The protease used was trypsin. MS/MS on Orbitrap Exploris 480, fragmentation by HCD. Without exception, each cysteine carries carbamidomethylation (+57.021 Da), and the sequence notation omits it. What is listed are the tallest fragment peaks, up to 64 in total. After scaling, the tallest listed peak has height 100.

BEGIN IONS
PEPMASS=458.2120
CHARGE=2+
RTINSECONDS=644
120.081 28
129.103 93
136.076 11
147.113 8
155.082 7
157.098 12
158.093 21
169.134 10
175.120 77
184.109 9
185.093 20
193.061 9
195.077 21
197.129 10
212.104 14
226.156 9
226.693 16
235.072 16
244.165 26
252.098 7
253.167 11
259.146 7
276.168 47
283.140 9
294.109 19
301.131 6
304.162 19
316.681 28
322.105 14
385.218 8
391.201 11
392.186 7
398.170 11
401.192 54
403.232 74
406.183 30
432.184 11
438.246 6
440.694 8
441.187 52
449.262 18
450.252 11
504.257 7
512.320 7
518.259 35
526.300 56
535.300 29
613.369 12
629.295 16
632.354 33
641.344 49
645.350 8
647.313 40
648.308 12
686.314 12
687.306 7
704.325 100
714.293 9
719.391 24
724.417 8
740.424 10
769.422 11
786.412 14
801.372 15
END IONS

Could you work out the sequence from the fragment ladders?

The precursor, m/z 458.2120 with charge state 2+, has neutral mass 914.409 Da.

Beginning at water plus a proton (19.018), read the y ions from the C-terminus:
y1 175.120: +156.102 = R
y2 304.162: +129.042 = E
y3 403.232: +99.070 = V
y4 518.259: +115.027 = D
y? 704.325: +186.066 = possibly W, or A + D, or E + G (order not shown)
y? 801.372: +97.047 = P
MH+ - last y ion: 114.04 = N

b series, read from the N-terminus, beginning at a proton (1.007):
b2 212.104: +211.097 = possibly N + P (order not shown)
b? 398.170: +186.066 = possibly W, or A + D, or E + G (order not shown)

Combined: NP[186.066]DVER. These steps give only the mass of each gap.

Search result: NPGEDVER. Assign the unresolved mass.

GE accounts for the 186.066 gap (calc. 186.064).
Calculated mass 914.409 Da; observed 914.409 Da.

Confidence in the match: near certain
Assigned peaks:
y6	704.33
y1	175.12
y3	403.23
y7 2+	401.19
y4	518.26
b2-NH3	195.08
y1-NH3	158.09
y2	304.16
y5-H2O	629.30
y7	801.37
b2	212.10
y6-H2O	686.31
b4	398.17
a2	184.11
y3-H2O	385.22
b3-NH3	252.10
y7-H2O 2+	392.19